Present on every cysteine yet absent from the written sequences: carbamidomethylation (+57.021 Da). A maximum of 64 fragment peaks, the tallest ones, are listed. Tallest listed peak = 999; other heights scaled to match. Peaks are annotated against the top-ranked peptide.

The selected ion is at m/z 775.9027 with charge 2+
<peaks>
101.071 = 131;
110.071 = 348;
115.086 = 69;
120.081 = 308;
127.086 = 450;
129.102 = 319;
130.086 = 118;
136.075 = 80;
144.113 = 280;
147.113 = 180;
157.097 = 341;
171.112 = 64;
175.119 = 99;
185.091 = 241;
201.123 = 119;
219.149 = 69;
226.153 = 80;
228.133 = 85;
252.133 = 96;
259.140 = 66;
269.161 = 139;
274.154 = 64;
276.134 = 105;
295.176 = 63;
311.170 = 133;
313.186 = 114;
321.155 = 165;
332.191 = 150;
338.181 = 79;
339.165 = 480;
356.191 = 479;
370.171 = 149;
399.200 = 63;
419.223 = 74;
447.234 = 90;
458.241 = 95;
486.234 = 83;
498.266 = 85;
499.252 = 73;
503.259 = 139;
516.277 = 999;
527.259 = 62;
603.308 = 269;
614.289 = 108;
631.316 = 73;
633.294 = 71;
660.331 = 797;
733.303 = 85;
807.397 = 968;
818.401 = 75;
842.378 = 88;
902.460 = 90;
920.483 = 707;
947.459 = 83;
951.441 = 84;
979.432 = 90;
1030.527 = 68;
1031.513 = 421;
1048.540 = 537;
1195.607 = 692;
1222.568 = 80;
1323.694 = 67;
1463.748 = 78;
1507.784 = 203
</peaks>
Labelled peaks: 147.11 is y1 +K; 332.19 is y3 +GQ; 419.22 is y4 +S; 516.28 is y5 +P; 603.31 is y6 +S; 660.33 is y7 +G; 807.40 is y8 +F; 920.48 is y9 +L; 1048.54 is y10 +Q; 1195.61 is y11 +F; 1463.75 is y13 +PK[Carbamyl]; 185.09 is b2 +SP; 356.19 is b3 +K[Carbamyl]; 503.26 is b4 +F; 631.32 is b5 +Q; 129.10 is y1-H2O; 130.09 is y1-NH3; 498.27 is y5-H2O; 499.25 is y5-NH3; 1030.53 is y10-H2O; 1031.51 is y10-NH3; 338.18 is b3-H2O; 339.17 is b3-NH3; 486.23 is b4-NH3; 614.29 is b5-NH3; 157.10 is a2; 269.16 is int. PK[Carbamyl]; 276.13 is int. FQ; 370.17 is int. PSGQ; 447.23 is int. K[Carbamyl]FQ; 101.07 is Q immonium; 120.08 is F immonium
Match: SPK[Carbamyl]FQLFGSPSGQK
Probability correct: 85%
PTMs: carbamylation on K3
Molecular formula: C70H107N19O21
Error: +1.3 ppm
Explained intensity: 72%
Cleavages seen: 12 of 13
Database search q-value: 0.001
Protein match: Lactotransferrin (LTF, P02788)
Species: Homo sapiens

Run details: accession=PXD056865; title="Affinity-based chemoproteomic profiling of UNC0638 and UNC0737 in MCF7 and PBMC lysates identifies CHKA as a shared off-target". Sample species: Homo sapiens. Experimental condition: strain: peripheral blood mononuclear cells; material: whole cell lysate; extract: affinity pull-down on immobilised UNC0965 (biotinylated UNC0638). Proteins were subjected to digestion with trypsin. Acquisition instrument: Q Exactive. Note that fragments of known charge are reported as if singly charged.